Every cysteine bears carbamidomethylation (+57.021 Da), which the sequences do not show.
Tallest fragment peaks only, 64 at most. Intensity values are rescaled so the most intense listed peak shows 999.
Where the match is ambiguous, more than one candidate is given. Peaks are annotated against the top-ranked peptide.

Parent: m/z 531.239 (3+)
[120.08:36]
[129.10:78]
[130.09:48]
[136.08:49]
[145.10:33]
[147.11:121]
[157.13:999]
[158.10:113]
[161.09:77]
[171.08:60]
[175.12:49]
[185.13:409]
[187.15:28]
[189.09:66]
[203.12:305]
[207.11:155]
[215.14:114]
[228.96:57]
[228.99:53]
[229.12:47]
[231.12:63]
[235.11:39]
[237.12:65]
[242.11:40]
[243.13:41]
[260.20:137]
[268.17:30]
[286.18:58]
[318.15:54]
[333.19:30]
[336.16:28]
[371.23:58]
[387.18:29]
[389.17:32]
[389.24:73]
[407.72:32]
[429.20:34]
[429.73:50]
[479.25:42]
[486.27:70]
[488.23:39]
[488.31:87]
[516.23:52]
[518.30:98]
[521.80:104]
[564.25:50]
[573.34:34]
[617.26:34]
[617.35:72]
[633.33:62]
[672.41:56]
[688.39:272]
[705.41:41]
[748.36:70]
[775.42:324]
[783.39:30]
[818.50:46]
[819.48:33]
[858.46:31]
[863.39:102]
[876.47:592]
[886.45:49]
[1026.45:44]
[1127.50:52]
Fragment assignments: y_1 (175.12); y_3 (333.19); y_5 (518.30); y_6 (633.33); y_7 (748.36); y_8 (863.39); y_9 (1026.45); y_10 (1127.50); y_10++ (564.25); b_2 (231.12); b_3 (318.15); a_2 (203.12); Imm-F (120.08); Imm-Y (136.08)
Candidate: MVSFTYDDN(+0.98)GKTGR [0.99]
Formula: C67H102N18O25S
Intensity explained: 17%
Bonds covered: 10 of 13
Order taken from the database: M1-V2, G10-K11, T12-G13

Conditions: The sample: organism: Metallosphaera javensis; material: whole cells; treatment: none (host monoculture). Digestion enzyme: trypsin. For these measurements the instrument was Orbitrap Exploris 480 and fragmentation was done by HCD.